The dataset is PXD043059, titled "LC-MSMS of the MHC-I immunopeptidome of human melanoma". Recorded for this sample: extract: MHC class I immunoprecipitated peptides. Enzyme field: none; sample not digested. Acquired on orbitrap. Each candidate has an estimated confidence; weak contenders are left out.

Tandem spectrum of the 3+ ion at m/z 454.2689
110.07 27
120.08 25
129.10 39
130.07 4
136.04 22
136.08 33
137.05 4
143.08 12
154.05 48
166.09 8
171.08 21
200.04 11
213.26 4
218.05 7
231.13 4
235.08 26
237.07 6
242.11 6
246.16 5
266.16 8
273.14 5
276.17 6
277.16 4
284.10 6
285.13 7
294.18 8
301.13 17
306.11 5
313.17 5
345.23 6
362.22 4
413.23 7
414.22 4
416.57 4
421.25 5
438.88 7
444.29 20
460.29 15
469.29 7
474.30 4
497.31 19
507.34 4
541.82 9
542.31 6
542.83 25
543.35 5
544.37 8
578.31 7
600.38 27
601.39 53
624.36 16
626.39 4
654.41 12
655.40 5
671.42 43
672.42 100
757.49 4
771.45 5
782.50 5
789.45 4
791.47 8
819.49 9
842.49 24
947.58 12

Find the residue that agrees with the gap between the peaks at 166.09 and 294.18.
A residue mass of 128.09, that of lysine (K), matches the observed gap of 128.09.

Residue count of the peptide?
10 residues in total.

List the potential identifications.
#1 IYHKLKHFKF, 0.99

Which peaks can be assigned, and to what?
136.08 (imm(Y)); 110.07 (imm(H)); 120.08 (imm(F)); 542.83 (y8(2+)); 624.36 (y9(2+)); 947.58 (y7); 819.49 (y6); 294.18 (y2); 166.09 (y1); 578.31 (y4); 413.23 (int(KHF)); 542.31 (b4); 276.17 (y2-18); 655.40 (b5); 362.22 (y8(3+)); 507.34 (int(HKLK)); 414.22 (b3); 416.57 (y9(3+)); 277.16 (b2); 474.30 (y7(2+))